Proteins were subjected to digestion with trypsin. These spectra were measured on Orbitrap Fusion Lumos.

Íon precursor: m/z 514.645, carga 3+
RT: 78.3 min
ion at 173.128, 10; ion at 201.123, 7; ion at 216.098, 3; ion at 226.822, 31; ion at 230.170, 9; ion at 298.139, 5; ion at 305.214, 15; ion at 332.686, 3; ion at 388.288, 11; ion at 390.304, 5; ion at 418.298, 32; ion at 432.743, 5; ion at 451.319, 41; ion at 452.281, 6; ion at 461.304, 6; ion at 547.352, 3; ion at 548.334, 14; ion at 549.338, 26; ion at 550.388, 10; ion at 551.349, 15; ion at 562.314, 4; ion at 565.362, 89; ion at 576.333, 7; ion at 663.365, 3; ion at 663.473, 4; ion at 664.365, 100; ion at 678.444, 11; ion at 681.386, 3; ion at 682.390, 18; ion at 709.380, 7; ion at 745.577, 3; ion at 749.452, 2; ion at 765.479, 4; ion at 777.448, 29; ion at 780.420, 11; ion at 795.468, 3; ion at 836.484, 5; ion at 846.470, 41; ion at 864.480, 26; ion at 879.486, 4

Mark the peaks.
- y(1), 451.319
- y(2), 565.362
- y(3), 678.444
- y(4), 765.479
- b(1), 418.298
- b(2), 549.338
- b(3), 664.365
- b(4), 777.448
- b(5), 864.480
- y(2)-H2O, 547.352
- y(2)-NH3, 548.334
- b(5)-H2O, 846.470
- a(1), 390.304
- a(4), 749.452
- a(5), 836.484
- int(LS-CO), 173.128
- int(LS), 201.123
- intact tag, 305.214

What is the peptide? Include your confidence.
(tmtpro)-LMDLSINK(tmtpro)
Posterior probability: 99%
Competing matches: none

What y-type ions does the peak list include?
y1, y2, y3 and y4.

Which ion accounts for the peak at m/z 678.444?
m/z 678.444: y(3), the last 3 residues (INK), charge 1+.

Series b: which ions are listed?
b1, b2, b3, b4 and b5.